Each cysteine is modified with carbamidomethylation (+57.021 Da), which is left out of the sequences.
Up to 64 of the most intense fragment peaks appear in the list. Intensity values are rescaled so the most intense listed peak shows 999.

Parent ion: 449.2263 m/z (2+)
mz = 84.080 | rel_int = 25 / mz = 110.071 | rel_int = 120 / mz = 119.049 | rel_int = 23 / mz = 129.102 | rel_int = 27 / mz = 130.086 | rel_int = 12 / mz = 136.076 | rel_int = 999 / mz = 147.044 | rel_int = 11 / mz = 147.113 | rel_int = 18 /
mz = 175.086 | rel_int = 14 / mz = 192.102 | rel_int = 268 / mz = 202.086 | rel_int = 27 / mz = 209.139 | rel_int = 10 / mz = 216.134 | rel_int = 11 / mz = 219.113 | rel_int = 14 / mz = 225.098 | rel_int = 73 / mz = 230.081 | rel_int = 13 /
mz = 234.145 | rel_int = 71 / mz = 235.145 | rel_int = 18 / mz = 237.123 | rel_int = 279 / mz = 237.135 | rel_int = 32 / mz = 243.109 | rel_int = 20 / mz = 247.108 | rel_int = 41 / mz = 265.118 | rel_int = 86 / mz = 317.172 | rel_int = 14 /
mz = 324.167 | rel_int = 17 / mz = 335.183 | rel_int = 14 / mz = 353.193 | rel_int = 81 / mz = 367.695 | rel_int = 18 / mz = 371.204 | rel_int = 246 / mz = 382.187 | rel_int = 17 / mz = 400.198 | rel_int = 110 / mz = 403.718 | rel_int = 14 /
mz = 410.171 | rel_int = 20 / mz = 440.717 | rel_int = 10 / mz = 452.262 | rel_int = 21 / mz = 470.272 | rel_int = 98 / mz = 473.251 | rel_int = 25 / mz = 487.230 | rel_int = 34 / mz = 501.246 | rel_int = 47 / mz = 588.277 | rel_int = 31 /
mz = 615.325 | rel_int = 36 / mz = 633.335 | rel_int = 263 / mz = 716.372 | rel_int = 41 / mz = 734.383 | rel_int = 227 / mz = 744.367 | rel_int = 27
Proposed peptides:
1) YTVWNSK, probability 90%
Mods: none
Elemental formula: C42H60N10O12
Intensity explained: 65%
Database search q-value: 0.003
Source protein: CHAT domain-containing protein (PIOMA14_I_1439, A0A0S3UKG5)
Protein's organism: Prevotella intermedia
Identified fragments:
84.080  K-17 immonium
129.102  y1-18
130.086  y1-17
136.076  Y immonium
147.113  y1
216.134  y2-18
234.145  y2
237.123  a2
247.108  b2-18
265.118  b2
317.172  y5^2
367.695  y6^2
400.198  int VWN
440.717  parent-17^2
487.230  int VWNS
501.246  int TVWN
615.325  y5-18
633.335  y5
716.372  y6-18
734.383  y6

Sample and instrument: Species: Prevotella intermedia ATCC 25611 = DSM 20706. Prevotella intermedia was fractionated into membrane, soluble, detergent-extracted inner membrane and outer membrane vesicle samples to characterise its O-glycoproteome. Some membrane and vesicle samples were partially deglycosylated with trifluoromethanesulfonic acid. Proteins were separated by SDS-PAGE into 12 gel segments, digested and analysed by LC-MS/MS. The sample: strain: ATCC 25611. The protease here was trypsin. These spectra were measured on Orbitrap Fusion Lumos.